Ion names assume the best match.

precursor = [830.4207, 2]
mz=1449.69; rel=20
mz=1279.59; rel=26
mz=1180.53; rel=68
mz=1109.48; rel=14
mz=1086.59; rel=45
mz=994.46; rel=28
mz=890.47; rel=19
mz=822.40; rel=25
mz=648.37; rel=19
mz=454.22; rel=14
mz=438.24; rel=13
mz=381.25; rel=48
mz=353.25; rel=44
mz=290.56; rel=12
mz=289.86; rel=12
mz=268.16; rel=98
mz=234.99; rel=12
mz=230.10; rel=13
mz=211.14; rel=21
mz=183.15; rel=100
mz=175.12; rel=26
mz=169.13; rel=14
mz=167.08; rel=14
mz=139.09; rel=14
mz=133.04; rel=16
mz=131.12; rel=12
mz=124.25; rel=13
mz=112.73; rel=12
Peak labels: y(1) +R (175.12), y(6) (822.40), y(8) +GD (994.46), y(9) +D (1109.48), y(10) +A (1180.53), y(11) +V (1279.59), y(13) +GL (1449.69), b(2) +PL (211.14), b(3) +G (268.16), b(4) +L (381.25), b(7)-H2O (648.37), a(2) (183.15), a(4) (353.25)
Putative peptide: PLGLVADGDQEKFDR [99%]
Modified residues: none | Matched intensity: 70% | Bond coverage: 8 of 14 | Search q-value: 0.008 | Residues the ladder does not order: P1-L2, G8-D9, Q10-D14

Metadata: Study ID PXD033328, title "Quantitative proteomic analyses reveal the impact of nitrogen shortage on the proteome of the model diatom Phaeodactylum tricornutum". Taxon: Phaeodactylum tricornutum. Proteins were cut into peptides with trypsin. The peptide ions were fragmented by HCD; the mass spectrometer was Q Exactive HF.